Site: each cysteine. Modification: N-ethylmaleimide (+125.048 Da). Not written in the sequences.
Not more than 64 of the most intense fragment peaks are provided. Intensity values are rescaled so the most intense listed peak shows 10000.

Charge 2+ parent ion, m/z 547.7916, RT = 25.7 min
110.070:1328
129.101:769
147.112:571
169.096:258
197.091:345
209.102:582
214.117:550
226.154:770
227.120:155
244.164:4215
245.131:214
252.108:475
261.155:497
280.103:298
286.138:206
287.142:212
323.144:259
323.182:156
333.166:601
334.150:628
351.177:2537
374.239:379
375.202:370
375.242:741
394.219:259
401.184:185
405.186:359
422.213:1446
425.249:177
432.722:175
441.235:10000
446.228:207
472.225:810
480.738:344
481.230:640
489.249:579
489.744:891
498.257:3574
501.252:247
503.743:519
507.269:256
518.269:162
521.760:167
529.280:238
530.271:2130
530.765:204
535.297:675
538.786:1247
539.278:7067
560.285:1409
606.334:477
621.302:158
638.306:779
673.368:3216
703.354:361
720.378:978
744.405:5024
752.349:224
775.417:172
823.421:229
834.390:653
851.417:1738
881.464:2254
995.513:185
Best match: VNHALANMPK (0.99)
Formula: C47H79N15O13S
Calculated monoisotopic mass: 1093.5702 Da
Explained intensity: 86%
Bonds covered: 9 of 9
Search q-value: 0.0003
Observed mass: 1093.569 Da
Residues whose order the peaks leave open: none
Ion assignments: y1 at 147.112, y2 at 244.164, y3 at 375.202, y4 at 489.249, y5 at 560.285, y6 at 673.368, y7 at 744.405, y8 at 881.464, y8^2 at 441.235, y9 at 995.513, y9^2 at 498.257, b2 at 214.117, b3 at 351.177, b4 at 422.213, b5 at 535.297, b6 at 606.334, b7 at 720.378, b8 at 851.417, y1-H2O at 129.101, y2-H2O at 226.154, y4-NH3 at 472.225, y8-NH3^2 at 432.722, y9-NH3^2 at 489.744, b2-NH3 at 197.091, b3-H2O at 333.166, b3-NH3 at 334.150, b4-NH3 at 405.186, b5-NH3 at 518.269, b7-NH3 at 703.354, b8-NH3 at 834.390, a3 at 323.182, a4 at 394.219, a8 at 823.421, parent-H2O^2 at 538.786, parent-NH3^2 at 539.278, int(HA) at 209.102, int(NH) at 252.108, int(NHA) at 323.144, immonium H at 110.070

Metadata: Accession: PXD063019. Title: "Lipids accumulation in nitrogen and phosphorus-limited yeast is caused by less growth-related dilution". Species in the dataset: Yarrowia lipolytica and Rhodotorula toruloides. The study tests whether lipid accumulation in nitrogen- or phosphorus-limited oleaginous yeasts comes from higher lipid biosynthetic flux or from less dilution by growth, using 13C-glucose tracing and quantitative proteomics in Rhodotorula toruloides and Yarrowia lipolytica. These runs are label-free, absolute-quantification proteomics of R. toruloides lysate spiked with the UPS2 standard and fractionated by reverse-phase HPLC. The sample: strain: IFO0880; material: cells; method: label-free data-dependent acquisition, Orbitrap Fusion Lumos. Digested with trypsin. Fragmentation mode: HCD.